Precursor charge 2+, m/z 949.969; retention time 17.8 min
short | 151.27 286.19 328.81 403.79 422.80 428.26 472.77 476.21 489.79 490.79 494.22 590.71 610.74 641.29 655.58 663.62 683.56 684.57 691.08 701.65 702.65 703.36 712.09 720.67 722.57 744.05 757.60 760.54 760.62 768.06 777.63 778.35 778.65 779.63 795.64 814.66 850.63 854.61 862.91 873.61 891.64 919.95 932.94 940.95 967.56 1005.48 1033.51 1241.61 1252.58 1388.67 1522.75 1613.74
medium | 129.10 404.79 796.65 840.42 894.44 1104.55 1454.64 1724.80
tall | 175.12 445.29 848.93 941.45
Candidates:
#1 SDKYFHARGNYDAAKR (prob. 90%)
Chemical formula: C83H123N27O25
Theoretical neutral mass: 1897.9183 Da
Intensity explained: 58%
Bonds covered: 7 of 15
Observed mass: 1897.923 Da
Stretches of unproven order: S1-D2, K3-Y4, A7-R8, G9-D12, A13-K15
Marked peaks: y1 = 175.12; y4 = 445.29; y8 = 894.44; y12^2 = 703.36; y14^2 = 848.93; b4 = 494.22; b5 = 641.29; b6 = 778.35; b8 = 1005.48; b12 = 1454.64; b15 = 1724.80; b15^2 = 862.91; y2-17 = 286.19; y4-17 = 428.26; y9-17 = 1033.51; y10-17 = 1104.55; y11-17 = 1241.61; y12-17 = 1388.67; y14-17^2 = 840.42; b4-18 = 476.21; prec-18^2 = 940.95; prec-17^2 = 941.45

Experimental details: The sample originates from Homo sapiens. Sample details: material: tumor tissue; clinical group: clear cell renal cell carcinoma; extract: HLA class II peptides (Tü39 and L243 immunoprecipitation). Undigested sample; no protease applied. Instrument: LTQ Orbitrap; fragmentation: HCD.